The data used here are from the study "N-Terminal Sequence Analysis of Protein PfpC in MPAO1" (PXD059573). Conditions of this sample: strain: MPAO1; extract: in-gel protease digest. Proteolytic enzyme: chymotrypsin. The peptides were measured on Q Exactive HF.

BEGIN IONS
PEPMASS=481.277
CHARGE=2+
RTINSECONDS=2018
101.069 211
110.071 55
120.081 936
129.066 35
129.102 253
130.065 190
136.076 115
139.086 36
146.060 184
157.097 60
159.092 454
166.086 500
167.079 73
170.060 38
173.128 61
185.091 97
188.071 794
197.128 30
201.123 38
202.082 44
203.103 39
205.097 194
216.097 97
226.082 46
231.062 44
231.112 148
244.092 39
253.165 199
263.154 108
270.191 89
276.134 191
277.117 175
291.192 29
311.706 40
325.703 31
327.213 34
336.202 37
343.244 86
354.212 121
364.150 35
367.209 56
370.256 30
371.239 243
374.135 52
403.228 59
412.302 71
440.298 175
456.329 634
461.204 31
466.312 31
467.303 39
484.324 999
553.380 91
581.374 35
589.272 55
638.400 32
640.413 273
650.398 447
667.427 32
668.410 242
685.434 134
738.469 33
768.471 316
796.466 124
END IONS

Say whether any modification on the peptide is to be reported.
None to report.

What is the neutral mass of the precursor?
M = (m/z − 1.00728) × 2 = 960.539 Da.

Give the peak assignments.
Imm-F 120.08 | int PS-CO 157.10 | y1 166.09 | int PS-H2O 167.08 | int PS 185.09 | int SQ 216.10 | b2-NH3 253.17 | b2 270.19 | y2-H2O 276.13 | y2-NH3 277.12 | b5++ 291.19 | b6-H2O++ 325.70 | a3 343.24 | b3-NH3 354.21 | y3-NH3 364.15 | b3 371.24 | a4 456.33 | y4-NH3 461.20 | b4-H2O 466.31 | b4 484.32 | a5 553.38 | b5 581.37 | a6 640.41 | b6-H2O 650.40 | b6 668.41 | a7 768.47 | b7 796.47

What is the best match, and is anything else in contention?
IRTLPSQF (secure, 99%)

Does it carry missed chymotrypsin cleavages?
None.

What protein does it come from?
Putative 2C-like protein phosphatase (PA4673.14, C6JW52), residues 273 to 280.

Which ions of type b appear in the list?
b2, b3, b4, b5, b6 and b7.